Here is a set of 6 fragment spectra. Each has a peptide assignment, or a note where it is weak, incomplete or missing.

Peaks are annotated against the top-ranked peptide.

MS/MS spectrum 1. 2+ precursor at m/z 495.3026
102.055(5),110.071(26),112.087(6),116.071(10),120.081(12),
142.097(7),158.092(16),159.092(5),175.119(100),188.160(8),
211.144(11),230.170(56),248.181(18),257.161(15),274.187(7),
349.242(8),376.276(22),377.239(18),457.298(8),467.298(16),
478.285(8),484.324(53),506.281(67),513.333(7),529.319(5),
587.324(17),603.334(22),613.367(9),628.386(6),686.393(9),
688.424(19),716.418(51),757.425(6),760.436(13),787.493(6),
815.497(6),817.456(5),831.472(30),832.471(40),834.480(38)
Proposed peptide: no peptide assigned
Observed mass: 988.591 Da

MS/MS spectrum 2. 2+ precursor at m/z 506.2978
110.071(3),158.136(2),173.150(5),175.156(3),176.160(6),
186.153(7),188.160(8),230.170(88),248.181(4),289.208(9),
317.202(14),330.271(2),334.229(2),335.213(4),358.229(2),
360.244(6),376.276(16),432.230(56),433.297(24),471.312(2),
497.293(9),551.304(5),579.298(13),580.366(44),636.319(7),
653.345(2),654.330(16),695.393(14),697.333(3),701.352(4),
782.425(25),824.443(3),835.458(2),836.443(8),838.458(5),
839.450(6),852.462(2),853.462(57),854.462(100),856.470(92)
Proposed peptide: no reliable match
Observed mass: 1010.581 Da

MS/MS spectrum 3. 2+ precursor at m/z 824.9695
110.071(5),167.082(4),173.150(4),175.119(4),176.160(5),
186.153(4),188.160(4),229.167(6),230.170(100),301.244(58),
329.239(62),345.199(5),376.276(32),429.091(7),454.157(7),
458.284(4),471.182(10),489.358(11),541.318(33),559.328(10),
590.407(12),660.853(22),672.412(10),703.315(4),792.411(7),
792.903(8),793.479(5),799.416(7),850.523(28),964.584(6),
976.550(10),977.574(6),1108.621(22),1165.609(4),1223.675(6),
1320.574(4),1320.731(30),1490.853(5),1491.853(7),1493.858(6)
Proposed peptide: no reliable match
Observed mass: 1647.924 Da

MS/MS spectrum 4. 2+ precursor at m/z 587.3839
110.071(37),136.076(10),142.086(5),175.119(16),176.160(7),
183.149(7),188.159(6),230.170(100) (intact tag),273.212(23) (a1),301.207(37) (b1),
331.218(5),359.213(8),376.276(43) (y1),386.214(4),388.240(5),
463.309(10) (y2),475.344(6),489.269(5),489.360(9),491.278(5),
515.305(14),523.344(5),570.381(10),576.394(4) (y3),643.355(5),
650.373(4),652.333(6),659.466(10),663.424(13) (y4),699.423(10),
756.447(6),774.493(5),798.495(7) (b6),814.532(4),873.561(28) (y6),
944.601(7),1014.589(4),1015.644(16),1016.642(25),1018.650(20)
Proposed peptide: [TMT6plex]-APISLSK[TMT6plex]
Reliability: fair, 65%
Also possible: [TMT6plex]-APLSISK[TMT6plex] - speculative, 15%
Observed mass: 1172.753 Da

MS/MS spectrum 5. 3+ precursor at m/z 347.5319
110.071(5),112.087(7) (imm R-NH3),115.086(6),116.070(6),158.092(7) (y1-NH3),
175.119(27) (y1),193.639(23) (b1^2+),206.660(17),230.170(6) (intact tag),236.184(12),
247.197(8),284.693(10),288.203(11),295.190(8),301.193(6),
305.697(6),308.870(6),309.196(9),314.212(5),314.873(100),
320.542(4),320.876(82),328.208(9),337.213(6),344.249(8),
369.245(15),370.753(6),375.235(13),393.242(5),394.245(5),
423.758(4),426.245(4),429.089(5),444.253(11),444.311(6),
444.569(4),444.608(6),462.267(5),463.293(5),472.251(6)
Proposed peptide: [TMT6plex]-RPGPNDR
Reliability: speculative, 25%
Also possible: none
Observed mass: 1039.574 Da

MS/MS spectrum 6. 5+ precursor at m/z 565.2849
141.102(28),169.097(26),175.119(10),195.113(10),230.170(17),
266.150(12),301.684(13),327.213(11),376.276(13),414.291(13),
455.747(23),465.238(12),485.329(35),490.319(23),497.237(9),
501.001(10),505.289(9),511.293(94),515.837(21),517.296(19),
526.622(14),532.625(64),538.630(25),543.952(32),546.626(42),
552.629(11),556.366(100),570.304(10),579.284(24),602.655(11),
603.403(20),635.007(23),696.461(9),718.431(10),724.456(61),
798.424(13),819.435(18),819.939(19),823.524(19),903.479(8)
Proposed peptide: unassigned
Observed mass: 2821.388 Da

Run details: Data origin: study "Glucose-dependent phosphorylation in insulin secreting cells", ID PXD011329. Sample species: Rattus norvegicus. For digestion, trypsin was used. Instrument for these spectra: LTQ Orbitrap Elite.